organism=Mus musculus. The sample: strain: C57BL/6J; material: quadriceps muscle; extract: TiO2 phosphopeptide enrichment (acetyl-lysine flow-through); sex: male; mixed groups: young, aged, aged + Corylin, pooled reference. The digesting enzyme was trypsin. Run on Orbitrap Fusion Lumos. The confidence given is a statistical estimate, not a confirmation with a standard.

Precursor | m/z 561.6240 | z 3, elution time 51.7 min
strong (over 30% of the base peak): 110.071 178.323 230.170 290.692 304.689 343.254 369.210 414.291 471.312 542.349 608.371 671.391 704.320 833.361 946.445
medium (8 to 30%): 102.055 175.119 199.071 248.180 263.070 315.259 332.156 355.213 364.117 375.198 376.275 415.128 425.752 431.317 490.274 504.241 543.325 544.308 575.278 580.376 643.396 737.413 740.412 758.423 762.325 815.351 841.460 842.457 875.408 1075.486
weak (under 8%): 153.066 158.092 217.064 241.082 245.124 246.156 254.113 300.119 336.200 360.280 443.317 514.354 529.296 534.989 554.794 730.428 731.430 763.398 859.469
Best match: [TMT6plex]-HIQELM[Oxidation]ET[Phospho]K[TMT6plex] (0.70); else none of these (0.30)
Measured neutral mass: 1681.850 Da
Ion assignments: 369.210 -> b_4++, 304.689 -> b_3++, 230.170 -> intact tag, 110.071 -> imm H, 833.361 -> y_4, 946.445 -> y_5, 608.371 -> b_3, 376.275 -> y_1, 737.413 -> b_4, 1075.486 -> y_6, 102.055 -> imm E, 425.752 -> b_5++, 580.376 -> a_3, 815.351 -> y_4-H2O